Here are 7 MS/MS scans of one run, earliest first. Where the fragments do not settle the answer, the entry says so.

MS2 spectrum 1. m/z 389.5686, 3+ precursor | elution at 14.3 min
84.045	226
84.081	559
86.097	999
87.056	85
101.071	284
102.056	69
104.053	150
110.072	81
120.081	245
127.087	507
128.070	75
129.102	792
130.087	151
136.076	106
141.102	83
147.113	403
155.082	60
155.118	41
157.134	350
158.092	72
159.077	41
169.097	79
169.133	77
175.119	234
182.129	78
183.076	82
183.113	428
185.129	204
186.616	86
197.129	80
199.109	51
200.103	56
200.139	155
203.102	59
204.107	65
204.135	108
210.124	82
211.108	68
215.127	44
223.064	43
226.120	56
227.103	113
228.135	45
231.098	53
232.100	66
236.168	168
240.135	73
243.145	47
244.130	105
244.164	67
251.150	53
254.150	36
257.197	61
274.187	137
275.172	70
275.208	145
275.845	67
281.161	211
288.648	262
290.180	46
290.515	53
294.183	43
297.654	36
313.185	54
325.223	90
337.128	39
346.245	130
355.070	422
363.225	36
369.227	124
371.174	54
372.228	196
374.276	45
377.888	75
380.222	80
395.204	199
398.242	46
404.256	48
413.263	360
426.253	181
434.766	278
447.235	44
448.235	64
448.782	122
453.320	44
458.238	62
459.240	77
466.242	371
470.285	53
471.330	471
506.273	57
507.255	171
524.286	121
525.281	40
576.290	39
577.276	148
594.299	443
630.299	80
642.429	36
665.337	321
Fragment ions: Imm-E-18 (84.05) | Imm-K-17 (84.08) | a1 (101.07) | Imm-E (102.06) | y1-18 (129.10) | y1-17 (130.09) | y1 (147.11) | a2 (200.14) | b2-18 (210.12) | b2-17 (211.11) | b2 (228.14) | y4^2+ (236.17) | y2-18 (257.20) | y2 (275.21) | b3-18 (281.16) | y7^3+ (290.18) | internal-PVK (325.22) | y3 (374.28) | y7-17^2+ (426.25) | y7^2+ (434.77) | y4-18 (453.32) | y8^2+ (470.29) | y4 (471.33) | b5-18 (507.26) | y5 (642.43)
Match: QVAPEK[Carbamyl]PVKK
Probability correct: 90%
Could also be: nothing close

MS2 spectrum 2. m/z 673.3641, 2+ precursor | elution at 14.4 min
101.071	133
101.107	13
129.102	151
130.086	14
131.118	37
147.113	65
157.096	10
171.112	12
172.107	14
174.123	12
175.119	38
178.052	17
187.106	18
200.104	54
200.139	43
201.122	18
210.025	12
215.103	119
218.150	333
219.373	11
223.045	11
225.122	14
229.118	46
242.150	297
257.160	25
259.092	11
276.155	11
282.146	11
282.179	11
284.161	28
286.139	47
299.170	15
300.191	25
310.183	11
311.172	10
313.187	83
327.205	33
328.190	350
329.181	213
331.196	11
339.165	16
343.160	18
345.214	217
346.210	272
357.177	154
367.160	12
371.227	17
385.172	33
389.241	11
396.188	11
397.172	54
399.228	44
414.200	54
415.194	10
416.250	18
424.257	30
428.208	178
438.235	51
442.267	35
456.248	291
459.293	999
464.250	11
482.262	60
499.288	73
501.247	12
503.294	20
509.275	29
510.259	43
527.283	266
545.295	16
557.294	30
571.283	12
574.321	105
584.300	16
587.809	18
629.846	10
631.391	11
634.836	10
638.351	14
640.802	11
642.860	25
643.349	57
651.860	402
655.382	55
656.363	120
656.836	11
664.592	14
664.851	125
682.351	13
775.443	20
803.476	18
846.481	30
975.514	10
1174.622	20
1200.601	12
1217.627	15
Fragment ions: no ion series assigned
Match: no peptide assigned

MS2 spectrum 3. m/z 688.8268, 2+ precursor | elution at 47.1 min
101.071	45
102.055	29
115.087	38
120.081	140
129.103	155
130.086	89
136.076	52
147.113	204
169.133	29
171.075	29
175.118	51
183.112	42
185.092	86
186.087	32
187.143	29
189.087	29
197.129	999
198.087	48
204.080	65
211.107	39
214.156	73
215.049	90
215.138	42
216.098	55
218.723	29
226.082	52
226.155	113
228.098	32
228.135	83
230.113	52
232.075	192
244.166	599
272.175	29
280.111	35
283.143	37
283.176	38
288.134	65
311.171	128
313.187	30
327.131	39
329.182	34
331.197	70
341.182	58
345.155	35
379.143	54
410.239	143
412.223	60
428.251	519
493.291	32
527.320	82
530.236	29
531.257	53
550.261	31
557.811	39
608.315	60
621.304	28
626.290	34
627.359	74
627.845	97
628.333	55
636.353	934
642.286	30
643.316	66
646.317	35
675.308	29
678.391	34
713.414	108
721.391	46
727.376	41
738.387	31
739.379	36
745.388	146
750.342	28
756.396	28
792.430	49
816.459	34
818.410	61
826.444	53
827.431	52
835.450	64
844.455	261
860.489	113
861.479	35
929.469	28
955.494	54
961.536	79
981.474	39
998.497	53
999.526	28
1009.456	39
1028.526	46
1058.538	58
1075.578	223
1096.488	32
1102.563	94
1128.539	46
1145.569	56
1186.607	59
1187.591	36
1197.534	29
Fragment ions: Imm-F (120.08) | Imm-Y (136.08) | y1 (175.12) | a2 (204.08) | b2 (232.08) | b3 (379.14) | y3 (493.29) | y4 (608.32) | y5 (721.39) | y6-17 (818.41) | y6 (835.45) | y7-17 (981.47) | y7 (998.50) | y8-17 (1128.54) | y8 (1145.57)
Match: AC[Carbamidomethyl]FYNLDK[Carbamyl]FR
Probability correct: 40%
Could also be: none of these 60%

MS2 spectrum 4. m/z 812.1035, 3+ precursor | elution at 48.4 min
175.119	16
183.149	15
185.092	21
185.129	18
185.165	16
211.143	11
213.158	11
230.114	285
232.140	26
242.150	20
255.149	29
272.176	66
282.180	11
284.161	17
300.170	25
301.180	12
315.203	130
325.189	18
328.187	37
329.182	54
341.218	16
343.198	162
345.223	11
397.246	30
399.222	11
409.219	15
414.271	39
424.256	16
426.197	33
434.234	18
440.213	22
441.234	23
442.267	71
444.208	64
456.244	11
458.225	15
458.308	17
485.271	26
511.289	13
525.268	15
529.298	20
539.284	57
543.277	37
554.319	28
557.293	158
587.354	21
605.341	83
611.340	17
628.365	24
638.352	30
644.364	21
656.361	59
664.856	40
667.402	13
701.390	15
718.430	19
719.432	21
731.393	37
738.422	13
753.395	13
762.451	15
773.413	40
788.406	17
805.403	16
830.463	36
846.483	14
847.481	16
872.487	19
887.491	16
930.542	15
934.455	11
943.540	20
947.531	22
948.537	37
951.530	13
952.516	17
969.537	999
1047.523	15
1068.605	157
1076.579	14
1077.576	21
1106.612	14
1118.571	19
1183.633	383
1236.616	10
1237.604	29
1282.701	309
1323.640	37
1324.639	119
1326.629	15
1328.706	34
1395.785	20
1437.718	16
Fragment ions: y5-18 (529.30) | y6 (644.36) | b13^2+ (664.86) | y7 (731.39) | b8 (762.45) | y14^2+ (788.41) | y8 (830.46) | b10 (930.54) | y9 (943.54) | y10 (1106.61) | b13 (1328.71)
Match: ASKPLPPAPAPD[Carbamidomethyl]EYLVSPITGEK
Probability correct: 20%
Could also be: ASKPLPPAPAPDE[Carbamidomethyl]YLVSPITGEK 20%; none of these 60%

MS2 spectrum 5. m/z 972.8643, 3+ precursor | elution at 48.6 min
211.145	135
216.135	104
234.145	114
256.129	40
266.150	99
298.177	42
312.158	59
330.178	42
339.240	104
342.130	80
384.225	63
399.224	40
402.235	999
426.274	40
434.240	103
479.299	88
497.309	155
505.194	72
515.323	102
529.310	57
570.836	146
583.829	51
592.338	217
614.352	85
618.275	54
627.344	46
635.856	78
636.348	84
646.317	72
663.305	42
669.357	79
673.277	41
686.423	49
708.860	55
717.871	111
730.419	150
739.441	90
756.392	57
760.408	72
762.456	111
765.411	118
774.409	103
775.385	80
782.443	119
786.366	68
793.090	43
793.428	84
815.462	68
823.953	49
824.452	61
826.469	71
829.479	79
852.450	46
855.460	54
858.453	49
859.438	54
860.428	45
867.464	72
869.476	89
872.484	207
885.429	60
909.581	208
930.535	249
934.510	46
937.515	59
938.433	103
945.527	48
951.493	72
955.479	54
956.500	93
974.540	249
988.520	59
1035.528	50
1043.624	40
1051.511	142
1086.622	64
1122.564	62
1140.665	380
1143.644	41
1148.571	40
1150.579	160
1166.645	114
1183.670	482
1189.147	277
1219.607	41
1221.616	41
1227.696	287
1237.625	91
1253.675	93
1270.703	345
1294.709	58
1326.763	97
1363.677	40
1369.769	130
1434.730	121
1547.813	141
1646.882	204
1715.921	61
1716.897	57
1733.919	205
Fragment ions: internal-PL (211.15) | y2-18 (216.14) | y2 (234.15) | internal-PAS (256.13) | internal-PPA (266.15) | internal-SPI (298.18) | internal-KPL (339.24) | internal-PDE (342.13) | b4 (384.23) | internal-SPIT (399.22) | y4 (402.24) | internal-SKPL (426.27) | internal-PPAPA (434.24) | b5-18 (479.30) | b5 (497.31) | internal-PDEY (505.19) | y5 (515.32) | y11-17^2+ (583.83) | y11^2+ (592.34) | internal-PDEYL (618.28) | y12-17^2+ (627.34) | y12^2+ (635.86) | internal-PITGEK[Carbamyl] (669.36) | y6 (686.42) | b14-18^2+ (708.86) | b14^2+ (717.87) | b8 (762.46) | b15-18^2+ (765.41) | b15^2+ (774.41) | y7 (815.46) | b16^2+ (823.95) | b16^2+ isotope (824.45) | y8-17 (855.46) | b17-18^2+ (858.45) | b17^2+ (867.46) | y8 (872.48) | b10 (930.54) | y9-17 (956.50) | y10 (1086.62) | y11-17 (1166.65) | y11 (1183.67) | y12 (1270.70) | y13 (1369.77) | b14 (1434.73) | b15 (1547.81) | b16 (1646.88) | b17-18 (1715.92) | b17-17 (1716.90) | b17 (1733.92)
Match: ASKPLPPAPAPDEYLVSPITGEK[Carbamyl]IPASK
Probability correct: 90%
Could also be: nothing close

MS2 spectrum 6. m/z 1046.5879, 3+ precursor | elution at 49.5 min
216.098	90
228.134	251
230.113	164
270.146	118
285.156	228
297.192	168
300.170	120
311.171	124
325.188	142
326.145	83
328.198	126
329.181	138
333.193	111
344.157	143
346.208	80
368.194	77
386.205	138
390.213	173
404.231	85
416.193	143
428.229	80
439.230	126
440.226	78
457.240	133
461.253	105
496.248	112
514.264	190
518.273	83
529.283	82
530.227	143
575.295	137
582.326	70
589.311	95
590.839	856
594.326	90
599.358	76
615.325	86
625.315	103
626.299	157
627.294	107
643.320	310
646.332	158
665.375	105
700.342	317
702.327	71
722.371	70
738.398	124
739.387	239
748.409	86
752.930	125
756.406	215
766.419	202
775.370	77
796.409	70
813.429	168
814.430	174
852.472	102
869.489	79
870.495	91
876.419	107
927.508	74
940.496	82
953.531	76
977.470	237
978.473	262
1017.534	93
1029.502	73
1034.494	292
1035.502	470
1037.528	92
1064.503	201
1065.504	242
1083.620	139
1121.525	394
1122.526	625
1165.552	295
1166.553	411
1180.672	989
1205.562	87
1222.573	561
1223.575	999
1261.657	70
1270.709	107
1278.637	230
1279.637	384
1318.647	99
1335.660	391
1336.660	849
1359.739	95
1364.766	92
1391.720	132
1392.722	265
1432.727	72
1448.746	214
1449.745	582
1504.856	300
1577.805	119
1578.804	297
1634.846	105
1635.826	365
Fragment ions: b3-17 (311.17) | b3 (328.20) | y8-17^2+ (329.18) | b6-17 (582.33) | y14^2+ (590.84) | b6 (599.36) | y18^2+ (752.93) | b9 (940.50) | y13 (1083.62) | y14 (1180.67) | b13 (1364.77) | y18 (1504.86)
Match: VGK[Carbamyl]AVTPPM[Oxidation]PLLTPATPGGLPPAAAVAAAAATAK
Probability correct: 20%
Could also be: [Carbamyl]-VGKAVTPPM[Oxidation]PLLTPATPGGLPPAAAVAAAAATAK 20%; none of these 60%

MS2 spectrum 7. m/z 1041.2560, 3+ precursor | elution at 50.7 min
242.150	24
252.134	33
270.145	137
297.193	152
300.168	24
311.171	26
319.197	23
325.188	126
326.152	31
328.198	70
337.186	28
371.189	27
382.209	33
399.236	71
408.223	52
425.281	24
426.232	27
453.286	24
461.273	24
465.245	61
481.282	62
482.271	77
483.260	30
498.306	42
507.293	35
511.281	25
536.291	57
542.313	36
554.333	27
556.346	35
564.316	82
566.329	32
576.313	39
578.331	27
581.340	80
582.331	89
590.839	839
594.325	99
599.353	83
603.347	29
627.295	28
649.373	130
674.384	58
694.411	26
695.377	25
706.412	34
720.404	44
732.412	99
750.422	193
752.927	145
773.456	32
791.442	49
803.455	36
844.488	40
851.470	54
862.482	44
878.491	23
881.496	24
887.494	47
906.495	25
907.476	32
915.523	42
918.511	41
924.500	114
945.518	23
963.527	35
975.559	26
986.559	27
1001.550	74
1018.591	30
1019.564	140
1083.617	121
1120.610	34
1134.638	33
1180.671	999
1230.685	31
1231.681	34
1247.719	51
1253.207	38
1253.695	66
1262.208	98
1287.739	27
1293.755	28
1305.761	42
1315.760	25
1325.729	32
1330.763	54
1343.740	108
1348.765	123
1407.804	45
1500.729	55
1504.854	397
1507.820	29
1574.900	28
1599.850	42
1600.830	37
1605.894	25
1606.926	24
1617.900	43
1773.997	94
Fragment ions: internal-AAV (242.15) | internal-TPA-18 (252.13) | internal-TPA (270.15) | internal-GK[Carbamyl]A (300.17) | b3-17 (311.17) | y3 (319.20) | internal-PGGL (325.19) | internal-PPM (326.15) | b3 (328.20) | internal-PPAA (337.19) | b4-17 (382.21) | b4 (399.24) | internal-PPAAA (408.22) | y5 (461.27) | b5-17 (481.28) | b5 (498.31) | internal-PPAAAV (507.29) | b10^2+ (511.28) | internal-PPMPL (536.29) | y13^2+ (542.31) | b6-18 (581.34) | b6-17 (582.33) | y14^2+ (590.84) | b6 (599.35) | y7 (603.35) | internal-PPMPLL (649.37) | y8 (674.38) | b15-17^2+ (750.42) | y18^2+ (752.93) | y9 (773.46) | y19^2+ (803.46) | y10 (844.49) | y21-18^2+ (878.49) | y21^2+ (887.49) | b9-18 (906.50) | b9-17 (907.48) | y11 (915.52) | b9 (924.50) | y12 (986.56) | y13 (1083.62) | b11 (1134.64) | y14 (1180.67) | b12-17 (1230.69) | b12-17 isotope (1231.68) | b12 (1247.72) | y28-18^2+ (1253.21) | y28-17^2+ (1253.70) | y28^2+ (1262.21) | y15 (1293.76) | b13-18 (1330.76) | b13 (1348.77) | y17 (1407.80) | y18 (1504.85) | y19 (1605.89) | b16 (1617.90) | y21 (1774.00)
Match: VGK[Carbamyl]AVTPPMPLLTPATPGGLPPAAAVAAAAATAK
Probability correct: 50%
Could also be: [Carbamyl]-VGKAVTPPMPLLTPATPGGLPPAAAVAAAAATAK 40%

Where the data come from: The sample was prepared from Homo sapiens. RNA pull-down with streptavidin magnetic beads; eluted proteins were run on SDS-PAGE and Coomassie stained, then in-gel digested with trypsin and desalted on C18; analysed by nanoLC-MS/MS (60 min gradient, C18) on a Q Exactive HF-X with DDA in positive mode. Sample conditions: treatment: bait: biotinylated LINC00955 RNA probe. Digestion: trypsin. Peptide fragmentation: HCD.